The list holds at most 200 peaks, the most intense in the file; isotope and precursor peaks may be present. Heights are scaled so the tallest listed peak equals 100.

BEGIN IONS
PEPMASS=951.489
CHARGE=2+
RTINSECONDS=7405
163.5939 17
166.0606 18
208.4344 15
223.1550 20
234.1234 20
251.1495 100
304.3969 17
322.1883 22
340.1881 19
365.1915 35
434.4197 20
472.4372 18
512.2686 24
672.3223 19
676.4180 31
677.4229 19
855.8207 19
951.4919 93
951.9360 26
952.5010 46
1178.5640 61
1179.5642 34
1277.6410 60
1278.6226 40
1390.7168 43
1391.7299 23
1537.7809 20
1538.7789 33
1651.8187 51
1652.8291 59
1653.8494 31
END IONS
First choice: LHNFLVEEEDLFLQR, probability 0.90
Modifications: none; Calculated monoisotopic mass: 1900.9683 Da; Intensity explained: 67%; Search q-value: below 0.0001; From protein: E3 ubiquitin-protein ligase TRIM4 (TRIM4, Q9C037); Residues: 206-220; Taxon: Homo sapiens; Observed mass: 1900.963 Da; Stretches of unproven order: L1-H2, E7-D10, L11-R15
Peak labels: 223.1550 a2 | 251.1495 b2 | 365.1915 b3 | 512.2686 b4 | 676.4180 y5 | 677.4229 y5 isotope | 951.4919 parent^2 | 1178.5640 y9 | 1179.5642 y9 isotope | 1277.6410 y10 | 1390.7168 y11 | 1391.7299 y11 isotope | 1537.7809 y12 | 1538.7789 y12 isotope | 1651.8187 y13 | 1652.8291 y13 isotope

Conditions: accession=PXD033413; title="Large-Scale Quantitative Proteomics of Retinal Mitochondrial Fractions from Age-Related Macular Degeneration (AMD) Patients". The material is from Homo sapiens. The sample: material: retinal pigment epithelium, organelle-enriched fraction; clinical group: early AMD (Minnesota Grading System stage 2). The protease used was trypsin. The spectra were recorded on Orbitrap Fusion Lumos.